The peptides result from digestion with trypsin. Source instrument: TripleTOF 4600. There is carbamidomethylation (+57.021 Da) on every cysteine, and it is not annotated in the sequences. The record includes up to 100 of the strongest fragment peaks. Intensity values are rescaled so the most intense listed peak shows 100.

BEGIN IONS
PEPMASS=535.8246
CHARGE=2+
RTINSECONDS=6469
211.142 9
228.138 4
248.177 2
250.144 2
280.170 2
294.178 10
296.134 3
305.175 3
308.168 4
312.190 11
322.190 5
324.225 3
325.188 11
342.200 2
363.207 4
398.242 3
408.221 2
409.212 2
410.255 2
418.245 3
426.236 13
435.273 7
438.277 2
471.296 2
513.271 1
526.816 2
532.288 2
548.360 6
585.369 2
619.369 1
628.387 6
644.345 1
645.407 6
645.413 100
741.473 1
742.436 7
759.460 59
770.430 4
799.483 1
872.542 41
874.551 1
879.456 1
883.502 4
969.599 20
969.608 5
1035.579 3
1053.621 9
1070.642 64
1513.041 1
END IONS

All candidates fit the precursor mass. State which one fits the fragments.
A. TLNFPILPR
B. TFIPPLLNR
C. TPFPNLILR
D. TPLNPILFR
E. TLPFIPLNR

D (TPLNPILFR).

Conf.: 99%
Interpreted peaks:
internal-LN 228.138
b3-H2O 294.178
b3 312.190
y2 322.190
internal-PLN 325.188
a4 398.242
b4-H2O 408.221
b4-NH3 409.212
y3-NH3 418.245
b4 426.236
y3 435.273
internal-LNPI 438.277
parent-H2O^2 526.816
y4 548.360
y5-NH3 628.387
y5 645.407
y6-NH3 742.436
y6 759.460
y7 872.542
y8 969.599
parent 1070.642